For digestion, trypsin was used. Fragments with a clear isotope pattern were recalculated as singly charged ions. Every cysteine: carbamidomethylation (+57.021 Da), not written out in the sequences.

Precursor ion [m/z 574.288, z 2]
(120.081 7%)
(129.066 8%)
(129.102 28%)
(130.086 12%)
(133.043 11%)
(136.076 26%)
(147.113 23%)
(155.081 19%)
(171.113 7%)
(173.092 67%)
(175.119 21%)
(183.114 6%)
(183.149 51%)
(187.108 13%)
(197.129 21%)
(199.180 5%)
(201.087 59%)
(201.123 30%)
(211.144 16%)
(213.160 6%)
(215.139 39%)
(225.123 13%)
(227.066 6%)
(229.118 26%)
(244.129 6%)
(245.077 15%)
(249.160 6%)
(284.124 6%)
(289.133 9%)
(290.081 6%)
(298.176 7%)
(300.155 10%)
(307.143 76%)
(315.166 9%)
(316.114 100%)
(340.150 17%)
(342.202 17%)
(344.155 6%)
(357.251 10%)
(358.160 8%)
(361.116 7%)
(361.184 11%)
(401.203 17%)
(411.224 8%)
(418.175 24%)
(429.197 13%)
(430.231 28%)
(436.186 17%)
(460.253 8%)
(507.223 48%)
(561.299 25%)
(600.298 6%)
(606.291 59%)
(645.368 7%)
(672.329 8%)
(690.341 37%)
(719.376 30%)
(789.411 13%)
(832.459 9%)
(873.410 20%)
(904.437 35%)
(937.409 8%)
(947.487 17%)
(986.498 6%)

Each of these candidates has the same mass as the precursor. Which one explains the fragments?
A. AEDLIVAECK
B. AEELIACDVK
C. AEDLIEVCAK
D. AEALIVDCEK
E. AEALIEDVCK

Best fit: A

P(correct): 0.99
Fragment ions:
ion	m/z
y1-H2O	129.10
y1-NH3	130.09
immonium C(cam)	133.04
y1	147.11
int VA	171.11
a2	173.09
b2	201.09
int DL-CO	201.12
int IV	213.16
int ED-H2O	227.07
int DL	229.12
int ED	245.08
y2-H2O	289.13
int EC	290.08
int VAE	300.16
y2	307.14
b3	316.11
int EDL-H2O	340.15
int DLI	342.20
int EDL	358.16
int AEC	361.12
a4	401.20
y3-H2O	418.18
b4	429.20
y3	436.19
y4	507.22
y5	606.29
y6	719.38
y7	832.46
y8	947.49